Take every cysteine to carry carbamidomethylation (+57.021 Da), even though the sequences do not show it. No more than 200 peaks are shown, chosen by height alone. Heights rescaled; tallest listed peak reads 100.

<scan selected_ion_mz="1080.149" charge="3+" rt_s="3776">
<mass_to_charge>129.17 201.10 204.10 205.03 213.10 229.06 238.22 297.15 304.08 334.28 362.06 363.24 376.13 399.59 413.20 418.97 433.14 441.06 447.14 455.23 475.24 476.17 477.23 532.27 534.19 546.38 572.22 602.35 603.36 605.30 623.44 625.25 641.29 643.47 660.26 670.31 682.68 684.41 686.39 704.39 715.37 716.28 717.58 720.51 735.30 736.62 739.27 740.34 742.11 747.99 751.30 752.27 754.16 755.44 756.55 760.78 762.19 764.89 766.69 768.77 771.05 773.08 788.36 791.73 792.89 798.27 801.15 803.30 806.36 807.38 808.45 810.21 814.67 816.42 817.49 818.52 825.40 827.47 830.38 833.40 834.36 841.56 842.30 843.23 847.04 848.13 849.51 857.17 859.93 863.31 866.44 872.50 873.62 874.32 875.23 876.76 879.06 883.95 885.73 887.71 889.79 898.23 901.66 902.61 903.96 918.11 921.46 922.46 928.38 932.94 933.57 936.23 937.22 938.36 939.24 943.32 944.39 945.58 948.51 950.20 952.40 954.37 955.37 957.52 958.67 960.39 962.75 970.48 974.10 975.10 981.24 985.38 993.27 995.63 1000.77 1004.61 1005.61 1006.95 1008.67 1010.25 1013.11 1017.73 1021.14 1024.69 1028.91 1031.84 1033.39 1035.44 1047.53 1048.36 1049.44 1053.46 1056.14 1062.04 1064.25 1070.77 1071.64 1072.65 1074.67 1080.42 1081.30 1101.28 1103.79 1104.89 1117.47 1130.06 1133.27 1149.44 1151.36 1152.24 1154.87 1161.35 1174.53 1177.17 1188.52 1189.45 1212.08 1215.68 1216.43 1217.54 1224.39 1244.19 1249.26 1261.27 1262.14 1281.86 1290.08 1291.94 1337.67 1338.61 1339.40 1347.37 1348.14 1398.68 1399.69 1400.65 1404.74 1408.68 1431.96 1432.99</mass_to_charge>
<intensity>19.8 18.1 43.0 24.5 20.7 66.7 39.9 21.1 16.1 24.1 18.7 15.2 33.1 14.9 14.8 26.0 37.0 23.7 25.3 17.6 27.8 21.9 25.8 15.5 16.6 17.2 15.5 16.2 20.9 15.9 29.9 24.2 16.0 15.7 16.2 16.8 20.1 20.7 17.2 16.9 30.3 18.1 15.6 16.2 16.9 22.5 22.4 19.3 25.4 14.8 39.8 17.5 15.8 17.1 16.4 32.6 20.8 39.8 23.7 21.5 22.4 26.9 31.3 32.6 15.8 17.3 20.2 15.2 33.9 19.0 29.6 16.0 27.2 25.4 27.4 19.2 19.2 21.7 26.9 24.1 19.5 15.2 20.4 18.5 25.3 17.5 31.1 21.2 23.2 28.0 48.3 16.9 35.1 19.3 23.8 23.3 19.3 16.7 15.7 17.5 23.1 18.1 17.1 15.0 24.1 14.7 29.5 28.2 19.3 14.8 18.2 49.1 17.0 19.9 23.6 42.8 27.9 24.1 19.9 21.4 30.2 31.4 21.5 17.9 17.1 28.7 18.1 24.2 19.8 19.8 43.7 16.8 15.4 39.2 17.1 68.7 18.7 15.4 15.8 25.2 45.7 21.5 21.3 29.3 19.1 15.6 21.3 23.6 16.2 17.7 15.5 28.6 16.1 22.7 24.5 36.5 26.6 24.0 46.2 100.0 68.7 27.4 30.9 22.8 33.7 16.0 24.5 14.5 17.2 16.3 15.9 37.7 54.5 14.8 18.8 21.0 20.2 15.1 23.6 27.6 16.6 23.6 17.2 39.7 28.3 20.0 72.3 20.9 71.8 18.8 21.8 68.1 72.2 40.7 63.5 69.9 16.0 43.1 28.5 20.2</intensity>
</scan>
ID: VEFGLNGGGSNTDFIDN[Deamidated]AGGVDCSDHEVNIK
ID confidence: low, 50%
Other candidates: VEFGLNGGGSN[Deamidated]TDFIDNAGGVDCSDHEVNIK (very low, 25%); VEFGLN[Deamidated]GGGSNTDFIDNAGGVDCSDHEVNIK (very low, 15%)
Neutral mass: 3237.425 Da
Matched peaks (top candidate): 201.10: a2 | 229.06: b2 | 376.13: b3 | 433.14: b4 | 546.38: b5 | 602.35: y5 | 660.26: b6 | 739.27: y6 | 808.45: y15²⁺ | 962.75: b20²⁺ | 1053.46: y19²⁺ | 1149.44: b23²⁺ | 1161.35: y21²⁺ | 1216.43: y10 | 1290.08: y25²⁺ | 1347.37: y26²⁺

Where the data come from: The digestion used trypsin. Recorded with HCD fragmentation (instrument: Orbitrap Fusion). Fragment m/z values are accurate only to about 0.5.